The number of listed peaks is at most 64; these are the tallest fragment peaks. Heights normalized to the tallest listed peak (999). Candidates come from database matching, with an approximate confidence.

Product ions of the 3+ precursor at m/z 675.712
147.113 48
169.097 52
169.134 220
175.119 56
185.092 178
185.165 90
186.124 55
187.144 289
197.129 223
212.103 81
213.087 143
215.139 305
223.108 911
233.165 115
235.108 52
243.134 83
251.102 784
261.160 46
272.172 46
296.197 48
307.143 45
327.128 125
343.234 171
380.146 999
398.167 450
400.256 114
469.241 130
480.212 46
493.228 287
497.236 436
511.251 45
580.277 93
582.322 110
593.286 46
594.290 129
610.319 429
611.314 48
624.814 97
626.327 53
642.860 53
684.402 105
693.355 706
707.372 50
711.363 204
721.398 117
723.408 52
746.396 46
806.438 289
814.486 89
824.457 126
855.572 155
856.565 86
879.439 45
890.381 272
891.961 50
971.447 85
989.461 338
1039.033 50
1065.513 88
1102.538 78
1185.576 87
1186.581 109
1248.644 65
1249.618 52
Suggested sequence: DPNAFLFDHLLTLK[Carbamidomethyl]PVK
Confidence in the match: 0.35
Alternative assignments: something unlisted [0.65]
Peak labels: 398.167 is b_4, 185.092 is a_2, 343.234 is y_3, 855.572 is y_7, 213.087 is b_2, 327.128 is b_3, 684.402 is y_11++, 814.486 is y_13++, 147.113 is y_1

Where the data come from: Sample: Homo sapiens. Experimental condition: strain: HEK293T; material: cells; treatment: paclitaxel (mitotic arrest); time: mitosis; medium: DMEM with 10% fetal bovine serum; extract: anti-FLAG immunoprecipitation, in-gel digest. Digestion enzyme: trypsin. Recorded with HCD fragmentation (instrument: Q Exactive HF).